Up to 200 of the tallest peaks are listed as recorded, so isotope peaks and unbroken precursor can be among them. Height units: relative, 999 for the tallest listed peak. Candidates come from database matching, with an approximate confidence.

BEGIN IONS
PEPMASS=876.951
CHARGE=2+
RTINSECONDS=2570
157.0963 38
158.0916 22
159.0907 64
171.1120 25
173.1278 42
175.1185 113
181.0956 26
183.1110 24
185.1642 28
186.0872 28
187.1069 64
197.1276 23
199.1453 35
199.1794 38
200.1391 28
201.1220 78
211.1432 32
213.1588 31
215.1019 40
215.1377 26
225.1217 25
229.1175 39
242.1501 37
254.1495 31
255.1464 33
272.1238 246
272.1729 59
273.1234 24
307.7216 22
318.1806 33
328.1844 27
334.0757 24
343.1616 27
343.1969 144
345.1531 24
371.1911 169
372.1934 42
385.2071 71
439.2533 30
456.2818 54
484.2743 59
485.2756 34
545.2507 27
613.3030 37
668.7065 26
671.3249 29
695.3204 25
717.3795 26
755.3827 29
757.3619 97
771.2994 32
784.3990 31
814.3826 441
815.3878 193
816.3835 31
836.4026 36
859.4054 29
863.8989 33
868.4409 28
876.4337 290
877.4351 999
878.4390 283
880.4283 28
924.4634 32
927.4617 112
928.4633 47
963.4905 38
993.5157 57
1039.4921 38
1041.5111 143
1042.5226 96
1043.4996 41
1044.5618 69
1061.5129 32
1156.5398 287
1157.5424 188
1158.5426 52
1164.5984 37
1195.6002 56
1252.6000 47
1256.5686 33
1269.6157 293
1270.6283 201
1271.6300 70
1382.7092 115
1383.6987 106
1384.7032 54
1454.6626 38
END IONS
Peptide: GVDVILDNIGGSYFQR, 99%
Matched intensity: 53% | Bond coverage: 11 of 15 | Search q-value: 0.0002 | Protein match: Quinone oxidoreductase PIG3 (LOC107829020, A0A1S4DEZ2) | Neutral mass: 1751.887 Da | Order not shown by the fragments: G1-V2, G11-S12, Y13-Q15
Peaks accounted for:
mz,ion
157.0963,b(2)
158.0916,y(1)-NH3
171.1120,int. IG
175.1185,y(1)
185.1642,int. VI-CO
187.1069,int. VD-CO
201.1220,int. LD-CO
213.1588,int. VI
215.1019,int. VD
229.1175,int. LD
272.1238,b(3)
328.1844,int. DVI
343.1616,int. LDN
343.1969,a(4)
371.1911,b(4)
372.1934,b(4) iso1
456.2818,a(5)
484.2743,b(5)
485.2756,b(5) iso1
613.3030,y(4)
757.3619,y(6)
814.3826,y(7)
815.3878,y(7) iso1
868.4409,precursor-NH3^2
927.4617,y(8)
928.4633,y(8) iso1
1041.5111,y(9)
1042.5226,y(9) iso1
1156.5398,y(10)
1157.5424,y(10) iso1
1158.5426,y(10) iso2
1252.6000,y(11)-NH3
1269.6157,y(11)
1270.6283,y(11) iso1
1271.6300,y(11) iso2
1382.7092,y(12)

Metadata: Sample: Nicotiana benthamiana. Sample details: material: leaf; treatment: biotin labelling; time: 30 min; extract: streptavidin enrichment of biotinylated proteins. The digesting enzyme was trypsin. The peptide ions were fragmented by HCD; the mass spectrometer was Q Exactive.